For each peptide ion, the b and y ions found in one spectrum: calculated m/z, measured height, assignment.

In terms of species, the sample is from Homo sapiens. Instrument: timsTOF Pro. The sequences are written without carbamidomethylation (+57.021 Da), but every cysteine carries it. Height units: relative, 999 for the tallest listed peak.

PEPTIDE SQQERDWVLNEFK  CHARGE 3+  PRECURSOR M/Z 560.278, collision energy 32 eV
294.18 999 y2
423.22 316 y3
537.27 353 y4
650.35 279 y5
732.37 474 y11²⁺
744.33 214 b6
749.42 200 y6
930.41 279 b7
1029.47 98 b8

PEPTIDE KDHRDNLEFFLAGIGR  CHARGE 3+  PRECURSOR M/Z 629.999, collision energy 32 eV
402.25 618 y4
473.28 481 y5
586.37 509 y6
651.81 954 b10²⁺
652.32 999 b5
708.36 590 b11²⁺
733.44 400 y7
772.39 963 b13²⁺
822.93 636 y14²⁺
879.44 854 b7
880.45 445 y15²⁺
880.50 917 y8
1009.55 863 y9

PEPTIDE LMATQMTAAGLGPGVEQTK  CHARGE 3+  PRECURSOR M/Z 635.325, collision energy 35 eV
376.22 76 y3
379.71 732 y7²⁺
408.22 999 y8²⁺
505.26 541 y4
545.28 793 b5
604.33 526 y5
661.35 206 y6
676.32 465 b6
758.40 397 y7
777.36 823 b7
815.43 717 y8
928.51 648 y9
985.53 168 y10